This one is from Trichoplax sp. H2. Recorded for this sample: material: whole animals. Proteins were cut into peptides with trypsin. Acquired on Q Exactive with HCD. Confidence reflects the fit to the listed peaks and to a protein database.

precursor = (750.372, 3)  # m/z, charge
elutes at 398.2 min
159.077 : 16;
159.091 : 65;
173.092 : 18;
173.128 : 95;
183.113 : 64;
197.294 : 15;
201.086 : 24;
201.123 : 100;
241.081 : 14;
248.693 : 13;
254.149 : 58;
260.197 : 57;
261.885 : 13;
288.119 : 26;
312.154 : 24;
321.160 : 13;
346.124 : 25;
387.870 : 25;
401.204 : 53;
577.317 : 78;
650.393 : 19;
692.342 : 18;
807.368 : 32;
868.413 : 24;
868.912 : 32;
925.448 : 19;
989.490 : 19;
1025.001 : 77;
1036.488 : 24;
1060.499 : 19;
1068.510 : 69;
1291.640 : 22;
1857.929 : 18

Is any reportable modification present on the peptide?
Nope.

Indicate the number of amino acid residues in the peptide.
19 residues long.

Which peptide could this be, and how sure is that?
* LSAEISEEVKQEVDDWMLK (confidence 0.99)

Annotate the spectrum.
{"internal SA": 159.077, "imm(W)": 159.091, "internal AE-CO": 173.092, "a2": 173.128, "b2-H2O": 183.113, "internal AE": 201.086, "b2": 201.123, "b3-H2O": 254.149, "y2": 260.197, "internal SAE": 288.119, "internal SEE": 346.124, "b4": 401.204, "y4": 577.317, "y5": 692.342, "y6": 807.368, "y14 2+": 868.413, "y14 2+ isotope": 868.912, "y16 2+": 989.490, "y17 2+": 1025.001, "y18 2+": 1068.510, "y10": 1291.640}

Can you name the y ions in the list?
y2, y4, y5, y6, y10, y14, y16, y17 and y18.

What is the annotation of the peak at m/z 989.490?
The peak at m/z 989.490 is y16 2+: the last 16 residues (EISEEVKQEVDDWMLK), charge 2+.